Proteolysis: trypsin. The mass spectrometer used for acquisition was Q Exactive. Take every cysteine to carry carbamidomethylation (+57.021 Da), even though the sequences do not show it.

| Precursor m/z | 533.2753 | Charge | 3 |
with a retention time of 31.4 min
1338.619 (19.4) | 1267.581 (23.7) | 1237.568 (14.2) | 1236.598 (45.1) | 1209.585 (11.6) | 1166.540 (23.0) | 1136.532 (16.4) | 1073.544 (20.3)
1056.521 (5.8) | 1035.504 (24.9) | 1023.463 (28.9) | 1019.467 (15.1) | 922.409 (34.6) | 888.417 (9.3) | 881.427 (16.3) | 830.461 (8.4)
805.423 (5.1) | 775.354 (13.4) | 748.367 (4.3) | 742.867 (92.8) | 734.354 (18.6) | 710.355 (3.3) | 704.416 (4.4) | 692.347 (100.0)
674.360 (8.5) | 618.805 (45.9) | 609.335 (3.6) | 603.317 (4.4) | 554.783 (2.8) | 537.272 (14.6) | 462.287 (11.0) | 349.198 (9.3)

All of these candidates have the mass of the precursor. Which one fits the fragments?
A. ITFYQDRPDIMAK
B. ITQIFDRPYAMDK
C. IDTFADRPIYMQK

A; ITFYQDRPDIMAK. Compare the matched b and y ions: 9 for A, 3 for B and 1 for C.

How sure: 0.99
Assignments:
y11(2+) 692.35
y12(2+) 742.87
y10(2+) 618.81
y10 1236.60
y9 1073.54
y12-NH3(2+) 734.35
b9 1136.53
y9(2+) 537.27
y6 674.36
y7 830.46
y9-NH3 1056.52